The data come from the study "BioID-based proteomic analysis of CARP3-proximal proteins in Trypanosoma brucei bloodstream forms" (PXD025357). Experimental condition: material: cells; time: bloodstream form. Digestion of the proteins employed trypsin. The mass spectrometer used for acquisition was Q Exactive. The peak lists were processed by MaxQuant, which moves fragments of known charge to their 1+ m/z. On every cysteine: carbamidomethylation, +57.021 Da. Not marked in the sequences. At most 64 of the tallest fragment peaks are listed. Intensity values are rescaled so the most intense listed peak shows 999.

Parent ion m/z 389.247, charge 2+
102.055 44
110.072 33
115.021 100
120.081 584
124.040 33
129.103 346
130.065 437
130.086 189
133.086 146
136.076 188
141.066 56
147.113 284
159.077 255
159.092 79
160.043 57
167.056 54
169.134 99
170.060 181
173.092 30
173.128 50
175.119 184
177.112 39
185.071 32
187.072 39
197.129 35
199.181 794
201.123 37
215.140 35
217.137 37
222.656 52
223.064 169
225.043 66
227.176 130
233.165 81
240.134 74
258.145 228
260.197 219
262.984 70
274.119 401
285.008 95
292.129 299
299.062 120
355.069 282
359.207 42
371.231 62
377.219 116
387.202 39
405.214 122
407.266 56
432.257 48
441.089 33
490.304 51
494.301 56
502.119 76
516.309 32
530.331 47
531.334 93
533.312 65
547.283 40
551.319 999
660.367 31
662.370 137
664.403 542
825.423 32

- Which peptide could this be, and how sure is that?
  * LLGSFIK (0.99)

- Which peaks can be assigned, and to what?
  147.113 is y1 +K | 260.197 is y2 +I | 407.266 is y3 +F | 494.301 is y4 +S | 551.319 is y5 +G | 664.403 is y6 +L | 227.176 is b2 +LL | 371.231 is b4 +GS | 129.103 is y1-H2O | 130.086 is y1-NH3 | 533.312 is y5-H2O | 199.181 is a2 | 240.134 is internal LGS-H2O | 258.145 is internal LGS | 274.119 is internal GSF-H2O | 292.129 is internal GSF | 405.214 is internal LGSF | 120.081 is F immonium

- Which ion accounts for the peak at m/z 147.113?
  m/z 147.113 = y1; the last residue (K), charge 1+.

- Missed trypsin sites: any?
  None.

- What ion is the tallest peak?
  m/z 551.319 represents y5, namely the last 5 residues (GSFIK), charge 1+.